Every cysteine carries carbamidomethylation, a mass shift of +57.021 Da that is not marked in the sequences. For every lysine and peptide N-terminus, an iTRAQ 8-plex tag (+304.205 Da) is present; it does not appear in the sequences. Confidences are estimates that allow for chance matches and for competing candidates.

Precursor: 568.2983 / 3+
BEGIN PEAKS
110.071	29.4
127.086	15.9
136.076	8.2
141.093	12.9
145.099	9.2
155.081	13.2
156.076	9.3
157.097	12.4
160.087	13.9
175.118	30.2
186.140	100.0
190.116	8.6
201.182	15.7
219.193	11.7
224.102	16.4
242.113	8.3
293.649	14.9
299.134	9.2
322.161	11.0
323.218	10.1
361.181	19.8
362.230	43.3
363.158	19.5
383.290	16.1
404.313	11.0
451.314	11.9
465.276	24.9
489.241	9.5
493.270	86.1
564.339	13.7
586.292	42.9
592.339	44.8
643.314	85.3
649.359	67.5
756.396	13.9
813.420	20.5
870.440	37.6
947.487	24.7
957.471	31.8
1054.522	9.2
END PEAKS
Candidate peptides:
#1 GMVGPSGGLGPQGER 0.99
Modifications: only the fixed ones
Elemental formula: C64[13C]7H119N22[15N]O23S
Intensity explained: 71%
Cleavages seen: 13 of 14
Measured neutral mass: 1701.873 Da
Residues whose order the peaks leave open: G13-E14
Matched peaks: 127.09 int(GP-CO); 155.08 int(GP); 157.10 int(VG); 175.12 y1; 224.10 int(GPS-H2O); 242.11 int(GPS); 293.65 y5++; 299.13 int(GPSG); 322.16 y6++; 361.18 y3; 362.23 b1; 465.28 a2; 489.24 y4; 493.27 b2; 564.34 a3; 586.29 y5; 592.34 b3; 643.31 y6; 649.36 b4; 756.40 y7; 813.42 y8; 870.44 y9; 947.49 b8; 957.47 y10; 1054.52 y11

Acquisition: The origin of the sample is Penaeus vannamei. Recorded for this sample: material: hepatopancreas; treatment: white spot syndrome virus infection; time: 12 h post infection. The peptides come from proteins digested with trypsin. Acquisition instrument: Q Exactive HF.